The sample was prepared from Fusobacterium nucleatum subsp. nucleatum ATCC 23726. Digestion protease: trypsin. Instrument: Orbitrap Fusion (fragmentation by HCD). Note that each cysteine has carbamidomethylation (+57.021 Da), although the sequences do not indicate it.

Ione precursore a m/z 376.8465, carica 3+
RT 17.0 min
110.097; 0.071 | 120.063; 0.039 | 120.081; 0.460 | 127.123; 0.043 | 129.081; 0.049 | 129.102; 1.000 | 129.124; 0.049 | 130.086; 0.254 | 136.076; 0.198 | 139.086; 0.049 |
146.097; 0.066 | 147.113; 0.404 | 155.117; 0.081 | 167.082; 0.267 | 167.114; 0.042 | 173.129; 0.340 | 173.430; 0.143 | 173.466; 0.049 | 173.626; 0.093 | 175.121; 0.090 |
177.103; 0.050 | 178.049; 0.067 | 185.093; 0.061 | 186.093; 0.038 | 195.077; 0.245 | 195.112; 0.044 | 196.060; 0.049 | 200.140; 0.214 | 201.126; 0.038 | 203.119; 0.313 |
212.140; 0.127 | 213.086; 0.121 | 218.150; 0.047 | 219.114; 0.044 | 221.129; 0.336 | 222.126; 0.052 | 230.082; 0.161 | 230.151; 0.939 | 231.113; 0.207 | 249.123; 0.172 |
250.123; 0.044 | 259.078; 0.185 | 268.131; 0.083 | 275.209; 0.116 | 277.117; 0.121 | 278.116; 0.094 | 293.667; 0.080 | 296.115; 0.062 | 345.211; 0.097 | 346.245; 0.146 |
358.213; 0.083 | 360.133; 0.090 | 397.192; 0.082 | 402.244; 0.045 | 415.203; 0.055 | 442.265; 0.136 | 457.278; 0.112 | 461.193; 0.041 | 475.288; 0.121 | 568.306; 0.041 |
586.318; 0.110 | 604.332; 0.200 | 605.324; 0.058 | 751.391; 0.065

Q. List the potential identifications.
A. {"EM[Oxidation]TFEEAKK": "high"}

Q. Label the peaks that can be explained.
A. 120.081 (imm. F); 129.102 (y1-18); 130.086 (y1-17); 147.113 (y1); 173.626 (y3(2+)); 213.086 (b2-64); 259.078 (b2-18); 275.209 (y2); 293.667 (y5-18(2+)); 346.245 (y3); 457.278 (y4-18); 475.288 (y4); 586.318 (y5-18); 604.332 (y5)

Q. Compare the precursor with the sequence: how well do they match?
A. The calculated m/z equals 376.8462; accordingly, the error equals +0.7 ppm.